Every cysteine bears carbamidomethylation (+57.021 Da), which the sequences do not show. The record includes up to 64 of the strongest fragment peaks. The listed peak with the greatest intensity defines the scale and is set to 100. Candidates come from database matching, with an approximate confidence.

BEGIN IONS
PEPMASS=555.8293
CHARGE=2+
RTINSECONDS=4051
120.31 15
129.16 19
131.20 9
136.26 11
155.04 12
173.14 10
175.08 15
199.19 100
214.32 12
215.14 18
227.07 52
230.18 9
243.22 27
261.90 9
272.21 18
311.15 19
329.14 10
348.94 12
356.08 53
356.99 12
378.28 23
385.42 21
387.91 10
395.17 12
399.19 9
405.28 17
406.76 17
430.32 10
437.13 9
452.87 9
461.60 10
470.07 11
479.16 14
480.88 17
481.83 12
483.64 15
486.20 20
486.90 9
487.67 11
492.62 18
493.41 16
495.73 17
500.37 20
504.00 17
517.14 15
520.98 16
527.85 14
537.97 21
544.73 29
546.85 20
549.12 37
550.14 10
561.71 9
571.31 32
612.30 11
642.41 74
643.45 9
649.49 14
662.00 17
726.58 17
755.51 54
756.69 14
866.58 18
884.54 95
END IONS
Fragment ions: y(1) at 175.08, a(2) at 199.19, b(2) at 227.07, y(2) at 272.21, b(3) at 356.08, b(3) isotope at 356.99, y(7)^2 at 378.28, y(3) at 385.42, y(4) at 500.37, p-H2O^2 at 546.85, y(5) at 571.31, y(6) at 642.41, y(6) isotope at 643.45, y(7) at 755.51, y(7) isotope at 756.69, y(8) at 884.54
Suggested sequence: ILELAADIPR (confident, 99%)
Modified residues: none | Error: -0.4 ppm | Bonds covered: 8 of 9 | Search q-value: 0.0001 | Residues whose order the peaks leave open: none

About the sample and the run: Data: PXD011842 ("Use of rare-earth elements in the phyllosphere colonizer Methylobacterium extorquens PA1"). The sample was obtained from Methylorubrum extorquens PA1. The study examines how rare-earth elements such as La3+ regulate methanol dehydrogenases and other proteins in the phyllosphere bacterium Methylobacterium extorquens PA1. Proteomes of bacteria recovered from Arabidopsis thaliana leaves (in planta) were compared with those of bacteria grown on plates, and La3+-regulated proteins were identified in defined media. Conditions of this sample: strain: PA1; material: bacterial cells; setting: in planta (Arabidopsis thaliana phyllosphere). The digestion used trypsin. Setup: Orbitrap Fusion, HCD. Low-resolution MS/MS; allow 0.5 m/z on fragment masses.